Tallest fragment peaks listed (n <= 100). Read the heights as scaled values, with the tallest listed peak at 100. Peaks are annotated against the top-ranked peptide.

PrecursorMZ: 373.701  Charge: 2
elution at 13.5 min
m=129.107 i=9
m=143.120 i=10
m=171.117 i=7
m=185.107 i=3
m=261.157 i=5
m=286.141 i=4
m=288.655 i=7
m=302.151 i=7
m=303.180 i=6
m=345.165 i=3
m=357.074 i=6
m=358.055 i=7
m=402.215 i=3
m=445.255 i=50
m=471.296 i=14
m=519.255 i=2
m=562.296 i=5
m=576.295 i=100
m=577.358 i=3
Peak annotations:
m/z 303.18: y3
m/z 445.26: y5
m/z 576.30: y6
m/z 288.66: y6++
m/z 171.12: b2
m/z 302.15: b3
m/z 143.12: a2
Candidates, best first:
* AVMAAGAR	very likely, 90%
PTMs: none; Elemental formula: C30H55N11O9S; Calculated monoisotopic mass: 745.3905 Da; Matched intensity: 75%; Cleavages seen: 3 of 7; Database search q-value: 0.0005; Source protein: Sarcosine dehydrogenase, mitochondrial (Sardh, Q99LB7); Location: 751-758; Observed mass: 745.387 Da; Stretches of unproven order: A1-V2, G6-R8

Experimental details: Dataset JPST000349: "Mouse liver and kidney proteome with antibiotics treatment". The sample derives from Mus musculus. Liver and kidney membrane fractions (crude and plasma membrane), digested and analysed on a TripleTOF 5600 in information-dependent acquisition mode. Peptides were generated by digestion with trypsin. MS/MS acquired on TripleTOF 5600.